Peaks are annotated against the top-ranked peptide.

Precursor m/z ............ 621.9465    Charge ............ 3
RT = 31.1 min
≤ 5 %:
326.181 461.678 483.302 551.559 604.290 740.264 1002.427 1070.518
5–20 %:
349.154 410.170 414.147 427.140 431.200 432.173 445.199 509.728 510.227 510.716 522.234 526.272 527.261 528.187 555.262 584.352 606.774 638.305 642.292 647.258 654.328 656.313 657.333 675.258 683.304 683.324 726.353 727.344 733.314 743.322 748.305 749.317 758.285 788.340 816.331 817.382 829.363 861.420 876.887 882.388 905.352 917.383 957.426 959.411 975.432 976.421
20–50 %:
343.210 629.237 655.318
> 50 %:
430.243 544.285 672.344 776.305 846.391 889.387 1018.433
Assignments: y3-NH3+ = 326.18 | y3+ = 343.21 | a3+ = 349.15 | C(+71.04)HD internal = 427.14 | y4+ = 430.24 | b7++ = 445.20 | y5-H2O+ = 526.27 | y5-NH3+ = 527.26 | TC(+71.04)HD internal = 528.19 | y5+ = 544.29 | b5+ = 629.24 | y6-H2O+ = 654.33 | y6-NH3+ = 655.32 | y6+ = 672.34 | b6+ = 776.31 | y7-NH3+ = 829.36 | y7+ = 846.39 | b7+ = 889.39 | y8-H2O+ = 957.43 | y8+ = 975.43 | b8+ = 1018.43
Sequence: TTC(+71.04)HDFLEC(+71.04)QNSPAR
Match probability: 0.99
Elemental formula: C76H118N24O27S2 | Mass error: +7.3 ppm | Share of listed intensity explained: 68% | Protein's organism: Homo sapiens

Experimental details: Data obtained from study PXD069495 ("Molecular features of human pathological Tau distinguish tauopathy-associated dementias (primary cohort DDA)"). Source species: Homo sapiens. Experimental condition: material: cerebral cortex; clinical group: Alzheimer disease; extract: sarkosyl-insoluble fraction. Proteins were cut into peptides with trypsin. For these measurements the instrument was timsTOF Pro.